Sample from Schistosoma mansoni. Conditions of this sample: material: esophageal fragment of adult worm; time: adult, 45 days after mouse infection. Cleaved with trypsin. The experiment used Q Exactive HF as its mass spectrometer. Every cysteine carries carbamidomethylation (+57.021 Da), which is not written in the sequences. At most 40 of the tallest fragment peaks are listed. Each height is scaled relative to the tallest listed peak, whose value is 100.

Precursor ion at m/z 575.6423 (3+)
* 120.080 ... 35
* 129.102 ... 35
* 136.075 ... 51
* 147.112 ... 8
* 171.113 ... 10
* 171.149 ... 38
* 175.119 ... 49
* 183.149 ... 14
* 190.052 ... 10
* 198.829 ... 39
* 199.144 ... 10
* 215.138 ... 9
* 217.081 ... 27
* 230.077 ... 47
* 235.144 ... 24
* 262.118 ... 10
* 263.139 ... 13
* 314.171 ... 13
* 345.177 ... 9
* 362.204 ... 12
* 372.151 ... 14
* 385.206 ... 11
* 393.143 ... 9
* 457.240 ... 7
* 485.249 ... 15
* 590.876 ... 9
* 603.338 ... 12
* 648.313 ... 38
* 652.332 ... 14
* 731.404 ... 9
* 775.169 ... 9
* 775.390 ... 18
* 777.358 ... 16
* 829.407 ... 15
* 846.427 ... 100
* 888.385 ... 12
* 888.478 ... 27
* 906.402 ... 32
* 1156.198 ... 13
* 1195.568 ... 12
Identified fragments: 147.112 (y_1); 362.204 (y_3); 603.338 (y_6); 731.404 (y_8); 846.427 (y_9); 199.144 (b_2); 314.171 (b_3); 385.206 (b_4); 129.102 (y_1-H2O); 345.177 (y_3-NH3); 829.407 (y_9-NH3); 652.332 (b_7-NH3); 171.149 (a_2)
Suggested sequence: VVDALGNPIDGAGAINTK 0.90
Modified residues: none
Theoretical neutral mass: 1723.9105 Da
Explained intensity: 33%
Bonds covered: 8 of 17
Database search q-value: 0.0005
Taxon: Schistosoma mansoni
Residues the ladder does not order: L5-I9, G11-A12, G13-I15, N16-T17